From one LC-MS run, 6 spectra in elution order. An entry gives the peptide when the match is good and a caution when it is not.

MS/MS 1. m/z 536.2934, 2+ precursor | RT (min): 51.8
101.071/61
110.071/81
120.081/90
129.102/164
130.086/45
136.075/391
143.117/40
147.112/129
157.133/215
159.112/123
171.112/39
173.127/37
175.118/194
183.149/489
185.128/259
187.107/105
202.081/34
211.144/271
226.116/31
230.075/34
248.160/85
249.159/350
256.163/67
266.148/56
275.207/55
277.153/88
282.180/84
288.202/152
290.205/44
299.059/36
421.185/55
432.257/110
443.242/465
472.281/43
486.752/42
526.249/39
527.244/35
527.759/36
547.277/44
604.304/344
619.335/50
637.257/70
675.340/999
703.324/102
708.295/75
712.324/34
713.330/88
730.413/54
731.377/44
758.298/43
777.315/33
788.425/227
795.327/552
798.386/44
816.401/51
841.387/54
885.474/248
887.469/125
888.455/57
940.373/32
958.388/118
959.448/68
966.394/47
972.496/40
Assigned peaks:
- a2+, 159.11
- y1+, 175.12
- b2+, 187.11
- a3+, 256.16
- b3-H2O+, 266.15
- PIA internal, 282.18
- y4+, 432.26
- y9++, 443.24
- y10++, 486.75
- y5+, 547.28
- y6+, 604.30
- y7+, 675.34
- y8+, 788.43
- b9+, 798.39
- y9+, 885.47
- y10+, 972.50
First choice: VSPIAGDASVR - 99%
Looks chimeric with: LYSATDMDR, charge 2, m/z 536.24; its peaks: b2+ 277.15, y3+ 421.19, y5+ 637.26, y6+ 708.30, y7+ 795.33, y8+ 958.39

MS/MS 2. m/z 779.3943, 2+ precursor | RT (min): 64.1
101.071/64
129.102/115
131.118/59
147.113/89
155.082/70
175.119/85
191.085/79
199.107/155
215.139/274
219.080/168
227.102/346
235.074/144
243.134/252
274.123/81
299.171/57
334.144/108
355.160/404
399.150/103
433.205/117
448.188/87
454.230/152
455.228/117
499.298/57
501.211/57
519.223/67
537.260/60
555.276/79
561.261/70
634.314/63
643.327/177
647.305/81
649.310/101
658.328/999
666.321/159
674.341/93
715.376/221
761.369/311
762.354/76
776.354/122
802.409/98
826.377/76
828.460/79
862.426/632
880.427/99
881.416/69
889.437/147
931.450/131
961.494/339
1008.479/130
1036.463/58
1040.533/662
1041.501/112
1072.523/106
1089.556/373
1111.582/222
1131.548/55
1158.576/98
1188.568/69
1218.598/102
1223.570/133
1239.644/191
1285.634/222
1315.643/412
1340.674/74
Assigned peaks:
- imm(Q), 101.07
- y1-H2O+, 129.10
- y1+, 147.11
- EP-CO internal, 199.11
- a2+, 215.14
- EP internal, 227.10
- b2+, 243.13
- LQG internal, 299.17
- PEQ internal, 355.16
- y4+, 433.21
- PEQV internal, 454.23
- PEQVT internal, 555.28
- y5+, 561.26
- y12++, 658.33
- y6+, 674.34
- y7+, 761.37
- y8+, 862.43
- y9+, 961.49
- y10-NH3+, 1072.52
- y10+, 1089.56
- y11+, 1218.60
- y12+, 1315.64
First choice: LEPEQVTSLQGNDK - 99%

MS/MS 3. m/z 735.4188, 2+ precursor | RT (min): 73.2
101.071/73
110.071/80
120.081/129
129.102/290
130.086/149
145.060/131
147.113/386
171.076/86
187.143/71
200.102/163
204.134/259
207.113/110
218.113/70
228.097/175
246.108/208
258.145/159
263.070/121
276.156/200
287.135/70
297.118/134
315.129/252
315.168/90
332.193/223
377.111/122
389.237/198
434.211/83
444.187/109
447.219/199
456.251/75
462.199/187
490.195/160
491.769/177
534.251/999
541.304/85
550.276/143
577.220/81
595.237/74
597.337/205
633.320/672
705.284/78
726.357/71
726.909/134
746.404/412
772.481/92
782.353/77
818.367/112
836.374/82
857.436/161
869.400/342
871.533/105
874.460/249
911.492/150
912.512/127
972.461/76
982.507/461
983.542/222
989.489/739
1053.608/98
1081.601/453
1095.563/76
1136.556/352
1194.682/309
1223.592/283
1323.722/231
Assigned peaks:
- y1-H2O+, 129.10
- y1-NH3+, 130.09
- y1+, 147.11
- y2-H2O+, 258.15
- y2+, 276.16
- NSI internal, 315.17
- y3+, 389.24
- b8++, 456.25
- b9++, 491.77
- b10++, 541.30
- precursor-NH3++, 726.91
- b8+, 911.49
- a10+, 1053.61
- b10+, 1081.60
- b11+, 1194.68
- b12+, 1323.72
First choice: RIPNSITEAVLEK - 90%
Looks chimeric with: SGTSFDQLVSDQGK, charge 2, m/z 734.85; its peaks: b2+ 145.06, y2+ 204.13, b3+ 246.11, y3+ 332.19, y4+ 447.22, y5+ 534.25, b6+ 595.24, y6+ 633.32, y7+ 746.40, b8+ 836.37, y8+ 874.46, y9+ 989.49, y10+ 1136.56, y11+ 1223.59

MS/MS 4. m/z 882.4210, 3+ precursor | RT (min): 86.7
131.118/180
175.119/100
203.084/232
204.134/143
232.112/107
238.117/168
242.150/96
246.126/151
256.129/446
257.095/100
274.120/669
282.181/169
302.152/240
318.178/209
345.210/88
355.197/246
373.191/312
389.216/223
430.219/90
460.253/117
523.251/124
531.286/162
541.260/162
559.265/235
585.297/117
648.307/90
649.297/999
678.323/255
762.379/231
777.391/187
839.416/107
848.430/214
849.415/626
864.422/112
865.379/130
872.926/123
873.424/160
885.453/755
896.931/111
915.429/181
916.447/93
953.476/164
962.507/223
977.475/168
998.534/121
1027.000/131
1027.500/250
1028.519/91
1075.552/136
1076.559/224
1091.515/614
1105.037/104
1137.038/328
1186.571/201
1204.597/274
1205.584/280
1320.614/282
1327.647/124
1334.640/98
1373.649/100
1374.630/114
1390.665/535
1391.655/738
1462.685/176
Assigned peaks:
- y1+, 175.12
- PAS-H2O internal, 238.12
- a2+, 246.13
- PAS internal, 256.13
- b2+, 274.12
- LPA internal, 282.18
- b3+, 373.19
- b4+, 430.22
- y16++, 839.42
- y9+, 885.45
- y17++, 896.93
- y18++, 953.48
- y10+, 998.53
- y19++, 1027.00
- y19++ M+1, 1027.50
- y21-CH4SO++, 1105.04
- y21++, 1137.04
- y22++, 1186.57
First choice: IC[Carbamidomethyl]VGYM[Oxidation]LDGEQIDHLPASQGAQAR - 90%
Looks chimeric with: ATTVGEINEAVM[Oxidation]AAANGK, charge 2, m/z 881.93; its peaks: y2+ 204.13, y3+ 318.18, y4+ 389.22, y5+ 460.25, y6+ 531.29, y7+ 678.32, y8+ 777.39, y9+ 848.43, y10+ 977.48, y11+ 1091.52, y12+ 1204.60, y14+ 1390.67

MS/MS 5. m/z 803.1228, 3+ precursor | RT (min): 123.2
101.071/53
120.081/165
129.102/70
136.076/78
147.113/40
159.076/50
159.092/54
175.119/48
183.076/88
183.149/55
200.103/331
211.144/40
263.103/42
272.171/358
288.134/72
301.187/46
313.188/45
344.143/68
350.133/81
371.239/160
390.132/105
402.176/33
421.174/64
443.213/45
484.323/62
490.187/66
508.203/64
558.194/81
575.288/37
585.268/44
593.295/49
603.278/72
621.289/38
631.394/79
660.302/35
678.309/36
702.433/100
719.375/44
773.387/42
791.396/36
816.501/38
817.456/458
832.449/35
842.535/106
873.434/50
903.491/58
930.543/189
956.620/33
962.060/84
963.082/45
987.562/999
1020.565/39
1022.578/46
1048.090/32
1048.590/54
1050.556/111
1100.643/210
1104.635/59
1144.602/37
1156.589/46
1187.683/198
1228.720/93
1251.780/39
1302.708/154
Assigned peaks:
- imm(Q), 101.07
- y1-H2O+, 129.10
- y1+, 147.11
- b2-NH3+, 183.08
- b2+, 200.10
- b3+, 313.19
- y8+, 816.50
- y19++, 962.06
- y21++, 1048.09
- y21++ M+1, 1048.59
- y22++, 1104.64
- y12+, 1228.72
First choice: AQLGDPAAQTLIGEILSQGLGVKK - 90%

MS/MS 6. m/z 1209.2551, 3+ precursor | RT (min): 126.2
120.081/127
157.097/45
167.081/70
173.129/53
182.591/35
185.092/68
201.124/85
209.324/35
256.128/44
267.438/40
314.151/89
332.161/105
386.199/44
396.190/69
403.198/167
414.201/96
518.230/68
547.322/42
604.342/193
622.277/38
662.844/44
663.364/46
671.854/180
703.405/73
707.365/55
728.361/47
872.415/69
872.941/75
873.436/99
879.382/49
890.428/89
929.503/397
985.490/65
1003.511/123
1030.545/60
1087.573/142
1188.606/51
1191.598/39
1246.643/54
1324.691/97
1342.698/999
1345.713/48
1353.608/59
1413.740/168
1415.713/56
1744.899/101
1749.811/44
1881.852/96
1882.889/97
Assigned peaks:
- imm(F), 120.08
- VG internal, 157.10
- PS-H2O internal, 167.08
- a2+, 173.13
- PS internal, 185.09
- b2+, 201.12
- GPT internal, 256.13
- PSF-H2O internal, 314.15
- PSF internal, 332.16
- PSFA internal, 403.20
- PGTGT internal, 414.20
- y5+, 547.32
- y6+, 604.34
- y14-H2O++, 662.84
- y14++, 671.85
- y7+, 703.41
- y15++, 707.37
- b9-H2O+, 872.42
- y18++, 872.94
- y18++ M+1, 873.44
- b9+, 890.43
- y9+, 929.50
- b10-H2O+, 985.49
- b10+, 1003.51
- y10+, 1030.55
- y11+, 1087.57
- y12+, 1188.61
- y14-H2O+, 1324.69
- y14+, 1342.70
- y15+, 1413.74
- y18+, 1744.90
- b18+, 1881.85
First choice: SIVGDGPTYLSFDVDSLDPSFAPGTGTPEVGGLTTR - 65%; or SIVGDGPTYISFDVDSLDPSFAPGTGTPEVGGLTTR - 25%

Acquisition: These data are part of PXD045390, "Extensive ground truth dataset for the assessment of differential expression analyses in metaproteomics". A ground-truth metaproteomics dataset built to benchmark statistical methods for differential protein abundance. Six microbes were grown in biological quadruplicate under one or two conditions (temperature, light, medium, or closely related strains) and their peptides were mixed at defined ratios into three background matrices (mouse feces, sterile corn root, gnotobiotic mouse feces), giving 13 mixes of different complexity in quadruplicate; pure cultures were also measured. The protein sample was treated with trypsin for digestion. Spectra from Orbitrap Exploris 480, fragmentation method HCD.